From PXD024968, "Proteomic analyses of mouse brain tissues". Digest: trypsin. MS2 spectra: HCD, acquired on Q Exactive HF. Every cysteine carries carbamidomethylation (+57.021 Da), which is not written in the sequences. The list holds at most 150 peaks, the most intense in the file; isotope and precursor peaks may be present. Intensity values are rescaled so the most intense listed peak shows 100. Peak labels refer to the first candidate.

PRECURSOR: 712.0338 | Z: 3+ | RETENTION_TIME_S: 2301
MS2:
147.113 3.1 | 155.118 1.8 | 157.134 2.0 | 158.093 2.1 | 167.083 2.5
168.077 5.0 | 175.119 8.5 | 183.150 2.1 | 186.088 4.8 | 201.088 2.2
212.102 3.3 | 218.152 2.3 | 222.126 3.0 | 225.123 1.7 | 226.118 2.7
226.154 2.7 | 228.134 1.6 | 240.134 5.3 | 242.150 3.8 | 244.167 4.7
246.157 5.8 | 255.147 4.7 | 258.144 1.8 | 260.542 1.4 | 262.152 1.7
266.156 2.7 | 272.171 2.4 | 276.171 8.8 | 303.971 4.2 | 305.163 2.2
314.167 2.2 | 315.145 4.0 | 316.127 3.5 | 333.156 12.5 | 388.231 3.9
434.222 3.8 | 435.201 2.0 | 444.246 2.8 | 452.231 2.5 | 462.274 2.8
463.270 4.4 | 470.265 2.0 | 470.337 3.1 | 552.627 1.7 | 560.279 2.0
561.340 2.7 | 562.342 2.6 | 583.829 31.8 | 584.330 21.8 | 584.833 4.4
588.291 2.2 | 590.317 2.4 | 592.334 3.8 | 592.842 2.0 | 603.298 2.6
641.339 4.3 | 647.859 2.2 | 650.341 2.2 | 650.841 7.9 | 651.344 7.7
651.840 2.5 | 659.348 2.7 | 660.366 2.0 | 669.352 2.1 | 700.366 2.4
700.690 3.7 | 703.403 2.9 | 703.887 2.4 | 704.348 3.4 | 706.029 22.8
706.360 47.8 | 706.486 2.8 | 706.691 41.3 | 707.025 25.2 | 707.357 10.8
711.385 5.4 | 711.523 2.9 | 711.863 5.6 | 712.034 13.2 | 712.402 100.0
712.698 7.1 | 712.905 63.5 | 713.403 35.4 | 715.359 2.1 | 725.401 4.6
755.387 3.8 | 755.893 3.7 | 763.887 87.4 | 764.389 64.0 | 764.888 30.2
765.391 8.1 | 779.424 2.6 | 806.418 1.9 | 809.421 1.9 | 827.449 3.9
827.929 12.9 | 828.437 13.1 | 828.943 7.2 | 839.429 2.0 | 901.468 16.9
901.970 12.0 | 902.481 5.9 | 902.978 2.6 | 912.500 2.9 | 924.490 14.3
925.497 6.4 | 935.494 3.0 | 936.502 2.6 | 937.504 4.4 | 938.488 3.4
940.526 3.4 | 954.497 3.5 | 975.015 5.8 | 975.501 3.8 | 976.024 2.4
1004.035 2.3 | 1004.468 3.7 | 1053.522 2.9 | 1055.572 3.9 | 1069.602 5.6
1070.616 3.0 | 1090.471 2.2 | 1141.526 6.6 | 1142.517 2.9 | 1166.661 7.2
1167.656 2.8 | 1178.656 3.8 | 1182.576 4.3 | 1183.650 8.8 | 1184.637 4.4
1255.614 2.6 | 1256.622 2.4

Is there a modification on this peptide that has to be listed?
The answer is no.

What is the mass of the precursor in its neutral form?
The neutral mass is 2133.080 Da, from (m/z − 1.00728) × 3.

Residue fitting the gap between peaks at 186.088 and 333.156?
Delta = 147.068; match: phenylalanine (F) (residue mass 147.068).

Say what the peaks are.
175.12 -> y1 | 272.17 -> y2 | 641.34 -> y6 | 924.49 -> y9 | 650.84 -> y12(2+) | 715.36 -> y13(2+) | 763.89 -> y14(2+) | 827.93 -> y15(2+) | 901.47 -> y16(2+) | 975.02 -> y17(2+) | 650.34 -> y17(3+) | 186.09 -> b2 | 333.16 -> b3 | 255.15 -> y2-NH3 | 809.42 -> y8-H2O | 168.08 -> b2-H2O | 315.15 -> b3-H2O | 316.13 -> b3-NH3 | 590.32 -> b5-H2O | 158.09 -> a2 | 305.16 -> a3 | 706.03 -> parent-H2O(3+) | 706.36 -> parent-NH3(3+) | 712.03 -> parent(3+) | 212.10 -> internal PN | 226.15 -> internal KP | 240.13 -> internal VSA-H2O | 258.14 -> internal VSA | 276.17 -> internal FK | 651.34 -> y12(2+) iso1 | 651.84 -> y12(2+) iso2 | 706.69 -> parent-NH3(3+) iso1 | 707.03 -> parent-NH3(3+) iso2 | 707.36 -> parent-NH3(3+) iso3 | 764.39 -> y14(2+) iso1 | 764.89 -> y14(2+) iso2 | 765.39 -> y14(2+) iso3 | 828.44 -> y15(2+) iso1 | 828.94 -> y15(2+) iso2 | 901.97 -> y16(2+) iso1 | 925.50 -> y9 iso1

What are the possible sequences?
#1 QGFFKPEYGRPSVSAPNPR (prob. 0.99)